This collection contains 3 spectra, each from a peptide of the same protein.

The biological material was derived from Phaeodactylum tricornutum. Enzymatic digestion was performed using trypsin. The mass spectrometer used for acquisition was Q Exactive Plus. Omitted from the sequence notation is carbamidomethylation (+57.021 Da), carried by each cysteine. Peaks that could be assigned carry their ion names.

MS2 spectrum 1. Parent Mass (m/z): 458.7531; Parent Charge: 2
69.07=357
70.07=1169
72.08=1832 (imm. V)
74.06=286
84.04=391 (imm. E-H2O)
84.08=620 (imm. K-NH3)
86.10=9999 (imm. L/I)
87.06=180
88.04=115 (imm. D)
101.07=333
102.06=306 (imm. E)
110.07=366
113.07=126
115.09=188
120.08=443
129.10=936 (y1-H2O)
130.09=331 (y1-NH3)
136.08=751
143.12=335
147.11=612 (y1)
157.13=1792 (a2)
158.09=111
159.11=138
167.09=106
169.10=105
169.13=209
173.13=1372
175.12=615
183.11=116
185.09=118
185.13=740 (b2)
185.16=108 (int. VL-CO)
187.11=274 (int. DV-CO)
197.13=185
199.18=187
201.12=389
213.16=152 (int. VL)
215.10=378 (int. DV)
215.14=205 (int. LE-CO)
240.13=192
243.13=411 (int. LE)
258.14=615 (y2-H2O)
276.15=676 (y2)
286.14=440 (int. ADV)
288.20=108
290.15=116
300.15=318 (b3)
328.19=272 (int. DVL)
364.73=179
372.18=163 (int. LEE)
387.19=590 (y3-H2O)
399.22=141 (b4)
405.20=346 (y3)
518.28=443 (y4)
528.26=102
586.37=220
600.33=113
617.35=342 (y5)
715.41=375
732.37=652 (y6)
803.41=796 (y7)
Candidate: IADVLEEK - 99%

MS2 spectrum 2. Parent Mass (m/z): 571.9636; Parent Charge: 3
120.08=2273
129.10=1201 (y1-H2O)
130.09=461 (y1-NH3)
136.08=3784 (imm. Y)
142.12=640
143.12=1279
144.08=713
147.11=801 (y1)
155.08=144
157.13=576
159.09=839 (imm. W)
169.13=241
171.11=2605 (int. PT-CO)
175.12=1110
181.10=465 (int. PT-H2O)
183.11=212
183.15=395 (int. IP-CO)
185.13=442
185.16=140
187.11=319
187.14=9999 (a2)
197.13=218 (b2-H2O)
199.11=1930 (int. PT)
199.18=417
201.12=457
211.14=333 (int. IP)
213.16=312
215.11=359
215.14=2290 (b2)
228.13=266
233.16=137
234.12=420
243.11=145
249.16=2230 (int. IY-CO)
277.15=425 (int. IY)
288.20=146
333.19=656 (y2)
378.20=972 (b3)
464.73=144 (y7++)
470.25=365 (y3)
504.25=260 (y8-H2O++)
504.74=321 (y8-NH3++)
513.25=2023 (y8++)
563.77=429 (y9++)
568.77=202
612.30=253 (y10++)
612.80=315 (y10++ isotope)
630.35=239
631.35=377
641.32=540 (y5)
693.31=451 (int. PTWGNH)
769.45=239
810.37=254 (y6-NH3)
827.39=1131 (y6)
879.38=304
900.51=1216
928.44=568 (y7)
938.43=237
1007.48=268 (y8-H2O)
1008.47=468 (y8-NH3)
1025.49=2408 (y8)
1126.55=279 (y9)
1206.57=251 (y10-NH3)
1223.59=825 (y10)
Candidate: TIYIPTPTWGNHWK - 99%

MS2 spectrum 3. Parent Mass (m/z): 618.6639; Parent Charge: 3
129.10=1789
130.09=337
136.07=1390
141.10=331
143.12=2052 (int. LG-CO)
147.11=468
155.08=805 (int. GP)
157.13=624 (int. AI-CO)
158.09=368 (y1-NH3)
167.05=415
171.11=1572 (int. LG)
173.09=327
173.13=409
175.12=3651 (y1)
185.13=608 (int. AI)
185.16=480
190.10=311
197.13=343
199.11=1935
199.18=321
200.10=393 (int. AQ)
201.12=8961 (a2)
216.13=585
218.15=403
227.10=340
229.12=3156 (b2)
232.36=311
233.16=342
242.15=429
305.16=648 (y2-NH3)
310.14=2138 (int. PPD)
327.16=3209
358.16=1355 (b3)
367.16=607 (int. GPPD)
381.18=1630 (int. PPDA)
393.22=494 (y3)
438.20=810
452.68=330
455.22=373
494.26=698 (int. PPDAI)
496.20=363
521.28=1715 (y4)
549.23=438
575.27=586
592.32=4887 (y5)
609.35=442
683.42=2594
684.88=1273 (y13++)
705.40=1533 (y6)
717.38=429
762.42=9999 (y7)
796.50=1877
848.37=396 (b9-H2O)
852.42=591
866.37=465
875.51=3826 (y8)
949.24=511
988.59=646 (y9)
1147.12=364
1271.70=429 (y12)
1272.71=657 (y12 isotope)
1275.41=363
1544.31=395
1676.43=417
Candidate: DLEAGPPDAILGIAQAFR - 99%

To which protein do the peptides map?
aspartate transaminase (AAT_1, B7G9Y7).

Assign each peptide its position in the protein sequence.
DLEAGPPDAILGIAQAFR (37-54), TIYIPTPTWGNHWK (152-165), IADVLEEK (227-234).

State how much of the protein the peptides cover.
40 of 435 amino acid residues (9%).